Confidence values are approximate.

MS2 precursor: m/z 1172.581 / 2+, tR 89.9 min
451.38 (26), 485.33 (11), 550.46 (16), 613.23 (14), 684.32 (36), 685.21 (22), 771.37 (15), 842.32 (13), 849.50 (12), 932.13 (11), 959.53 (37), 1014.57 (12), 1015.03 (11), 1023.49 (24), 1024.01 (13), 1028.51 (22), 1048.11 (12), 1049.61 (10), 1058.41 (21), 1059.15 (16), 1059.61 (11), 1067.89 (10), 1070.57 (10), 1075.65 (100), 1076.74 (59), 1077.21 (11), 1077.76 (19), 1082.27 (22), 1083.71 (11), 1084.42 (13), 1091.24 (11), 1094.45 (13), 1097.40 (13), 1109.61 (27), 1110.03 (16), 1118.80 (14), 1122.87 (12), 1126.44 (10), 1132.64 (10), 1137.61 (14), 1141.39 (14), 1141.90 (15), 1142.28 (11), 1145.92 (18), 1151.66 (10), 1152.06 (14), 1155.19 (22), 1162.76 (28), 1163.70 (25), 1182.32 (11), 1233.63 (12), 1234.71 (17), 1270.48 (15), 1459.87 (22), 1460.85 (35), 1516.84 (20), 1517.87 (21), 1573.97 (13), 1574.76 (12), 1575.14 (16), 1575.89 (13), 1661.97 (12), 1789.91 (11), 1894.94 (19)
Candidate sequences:
#1 (ac)-GEAGAGAGASGGPEASPEAEVVK(tmtpro) (prob. 0.99)
Monoisotopic mass: 2343.1515 Da | Share of listed intensity explained: 35% | Bonds covered: 12 of 22 | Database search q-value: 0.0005 | Taxon: Homo sapiens | Measured neutral mass: 2343.147 Da | Residues whose order the peaks leave open: G1-G6, A7-G8, P13-E14, P17-E18, A19-V21
Peak assignments: y1+ +K(tmtpro) = 451.38, y2+ +V = 550.46, y5+ +AEV = 849.50, y7+ +PE = 1075.65, y8+ +S = 1162.76, y9+ +A = 1233.63, y11+ +PE = 1459.87, y12+ +G = 1516.84, y13+ +G = 1573.97, b6+ = 485.33, b8+ +AG = 613.23, b9+ +A = 684.32, b10+ +S = 771.37, y7+ isotope = 1076.74, y12+ isotope = 1517.87

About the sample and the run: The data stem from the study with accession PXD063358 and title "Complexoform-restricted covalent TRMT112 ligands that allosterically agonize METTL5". Origin (species): Homo sapiens. The sample: strain: Ramos; material: cells; extract: streptavidin enrichment of probe-labelled proteins (protein-directed ABPP); method: TMT multiplex, MS3, Orbitrap; multiplexed conditions: DMSO or competitors FWG-1A, FWG-1B, FWG-2A, FWG-2B (50 µM, 3 h) followed by alkyne probes FWG-3A, FWG-3B, FWG-4A, FWG-4B (10 µM, 1 h); fraction: 02. The enzyme used for digestion was trypsin. Peptide fragmentation: CID. MS2 resolution: low (0.5 m/z tolerance).